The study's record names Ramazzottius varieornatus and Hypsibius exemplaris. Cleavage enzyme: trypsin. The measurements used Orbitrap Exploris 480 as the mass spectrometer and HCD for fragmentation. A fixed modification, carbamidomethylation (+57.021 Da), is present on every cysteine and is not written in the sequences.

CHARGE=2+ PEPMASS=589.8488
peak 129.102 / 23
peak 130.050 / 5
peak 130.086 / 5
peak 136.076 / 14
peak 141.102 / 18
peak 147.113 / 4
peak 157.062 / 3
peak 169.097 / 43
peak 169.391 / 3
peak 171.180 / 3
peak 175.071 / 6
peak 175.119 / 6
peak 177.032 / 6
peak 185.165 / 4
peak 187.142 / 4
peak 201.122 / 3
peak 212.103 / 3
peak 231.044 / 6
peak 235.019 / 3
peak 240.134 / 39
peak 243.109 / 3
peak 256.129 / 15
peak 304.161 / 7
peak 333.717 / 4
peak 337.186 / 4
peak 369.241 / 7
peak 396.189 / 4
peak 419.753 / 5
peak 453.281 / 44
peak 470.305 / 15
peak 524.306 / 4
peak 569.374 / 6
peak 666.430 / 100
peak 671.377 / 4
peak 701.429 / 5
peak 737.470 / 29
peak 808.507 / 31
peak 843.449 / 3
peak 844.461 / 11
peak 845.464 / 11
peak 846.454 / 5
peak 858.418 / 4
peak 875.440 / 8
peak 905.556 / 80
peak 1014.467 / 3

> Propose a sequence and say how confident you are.
SSVPAAPVPVVR
Confidence: 99%

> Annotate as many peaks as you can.
* 141.102 = internal PA-CO
* 157.062 = b2-H2O+
* 169.097 = internal PA
* 175.071 = b2+
* 175.119 = y1+
* 240.134 = internal PAA
* 256.129 = b3-H2O+
* 333.717 = y6++
* 337.186 = internal PAAP
* 369.241 = y7++
* 453.281 = y9++
* 470.305 = y4+
* 569.374 = y5+
* 666.430 = y6+
* 737.470 = y7+
* 808.507 = y8+
* 905.556 = y9+

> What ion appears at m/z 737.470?
The ion at m/z 737.470 is y7+, corresponding to the last 7 residues (APVPVVR), charge 1+.

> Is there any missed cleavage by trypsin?
No site was missed.

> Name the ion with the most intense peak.
mz=666.430; ion=y6+; description=the last 6 residues (PVPVVR), charge 1+

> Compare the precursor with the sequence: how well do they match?
+1.0 ppm, based on a calculated m/z of 589.8482.